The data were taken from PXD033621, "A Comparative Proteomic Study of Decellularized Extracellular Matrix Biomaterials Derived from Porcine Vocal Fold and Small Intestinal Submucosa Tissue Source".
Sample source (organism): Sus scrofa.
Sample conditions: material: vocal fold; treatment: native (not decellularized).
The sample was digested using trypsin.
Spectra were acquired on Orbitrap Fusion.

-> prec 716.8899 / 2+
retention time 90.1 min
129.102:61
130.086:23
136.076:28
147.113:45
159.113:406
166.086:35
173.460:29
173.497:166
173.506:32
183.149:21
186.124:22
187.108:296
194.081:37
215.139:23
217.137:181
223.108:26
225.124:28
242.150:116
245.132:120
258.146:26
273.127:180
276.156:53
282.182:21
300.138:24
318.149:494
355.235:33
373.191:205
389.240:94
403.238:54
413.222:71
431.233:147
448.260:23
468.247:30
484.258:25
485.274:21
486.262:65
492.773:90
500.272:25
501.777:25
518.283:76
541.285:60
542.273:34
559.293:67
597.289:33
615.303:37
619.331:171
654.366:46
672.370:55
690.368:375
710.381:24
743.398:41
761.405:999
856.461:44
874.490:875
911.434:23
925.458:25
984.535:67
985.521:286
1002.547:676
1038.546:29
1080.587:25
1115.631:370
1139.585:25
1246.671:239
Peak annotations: 761.41 -> y7, 874.49 -> y8, 1002.55 -> y9, 318.15 -> b3, 159.11 -> a2, 690.37 -> y6, 1115.63 -> y10, 187.11 -> b2, 985.52 -> y9-NH3, 1246.67 -> y11, 373.19 -> internal MLQ, 217.14 -> internal ML-CO, 619.33 -> y5, 431.23 -> b4, 245.13 -> internal ML, 242.15 -> internal LQ, 389.24 -> y3, 492.77 -> y9-H2O(2+), 518.28 -> y4, 413.22 -> b4-H2O, 984.54 -> y9-H2O, 559.29 -> b5, 129.10 -> y1-H2O, 541.29 -> b5-H2O, 672.37 -> b6, 403.24 -> a4, 276.16 -> y2, 654.37 -> b6-H2O, 147.11 -> y1, 355.24 -> internal LQI, 258.15 -> y2-H2O, 500.27 -> y4-H2O, 501.78 -> y9(2+), 300.14 -> b3-H2O, 130.09 -> y1-NH3
Putative peptide: SVMLQIAATELEK
Conf.: 0.99
Modifications: none
Elemental formula: C62H109N15O21S
Calculated mass: 1431.7643 Da
Explained intensity: 86%
Stretches of unproven order: S1-V2